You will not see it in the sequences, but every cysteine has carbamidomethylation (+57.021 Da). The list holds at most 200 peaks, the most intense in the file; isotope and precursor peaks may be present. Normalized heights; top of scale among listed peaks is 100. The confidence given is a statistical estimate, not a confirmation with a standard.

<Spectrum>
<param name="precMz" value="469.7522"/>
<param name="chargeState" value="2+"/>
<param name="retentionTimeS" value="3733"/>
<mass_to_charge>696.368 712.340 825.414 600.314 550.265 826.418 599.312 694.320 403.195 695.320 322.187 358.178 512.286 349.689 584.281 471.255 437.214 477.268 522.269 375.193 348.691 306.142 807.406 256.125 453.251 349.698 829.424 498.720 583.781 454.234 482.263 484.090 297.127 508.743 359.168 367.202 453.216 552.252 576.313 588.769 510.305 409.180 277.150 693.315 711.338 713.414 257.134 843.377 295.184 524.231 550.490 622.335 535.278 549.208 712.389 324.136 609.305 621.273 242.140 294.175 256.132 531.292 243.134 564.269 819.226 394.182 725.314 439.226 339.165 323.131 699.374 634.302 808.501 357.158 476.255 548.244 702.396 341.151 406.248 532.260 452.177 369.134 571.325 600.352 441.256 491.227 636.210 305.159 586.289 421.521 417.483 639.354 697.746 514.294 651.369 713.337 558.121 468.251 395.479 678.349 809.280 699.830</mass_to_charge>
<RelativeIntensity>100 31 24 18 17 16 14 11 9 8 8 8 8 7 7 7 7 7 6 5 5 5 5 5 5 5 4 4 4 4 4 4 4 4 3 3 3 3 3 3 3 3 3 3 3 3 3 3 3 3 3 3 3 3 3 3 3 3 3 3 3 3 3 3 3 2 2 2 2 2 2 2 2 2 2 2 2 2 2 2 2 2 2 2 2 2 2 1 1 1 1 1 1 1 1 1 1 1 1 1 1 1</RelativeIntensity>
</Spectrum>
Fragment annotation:
  243.134 b2
  277.150 y2-NH3
  294.175 y2
  306.142 internal SAF
  348.691 y6²⁺
  403.195 internal PSAF
  441.256 y3
  453.216 internal SAFF
  512.286 y4
  550.265 internal PSAFF
  599.312 y5
  678.349 y6-H2O
  696.368 y6
  807.406 y7-H2O
  825.414 y7
  826.418 y7+i
Candidate: IEPSAFFK (0.99)
Chemical formula: C46H67N9O12
Precursor error: -1.1 ppm
Bonds covered: 6 of 7
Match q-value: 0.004
From protein: Predicted metalloprotease, contains C-terminal PDZ domain (SAMN05444388_105107, A0A1M5NS18)
Residues: 527-534
Taxon: Flavobacterium johnsoniae
Observed mass: 937.490 Da
Specificity: one end was not made by the enzyme
Order not shown by the fragments: F7-K8

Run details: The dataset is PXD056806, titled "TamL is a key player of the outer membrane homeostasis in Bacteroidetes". Derived from Flavobacterium johnsoniae. Sample details: medium: CYE medium. Protease used: trypsin. The experiment used timsTOF Pro as its mass spectrometer.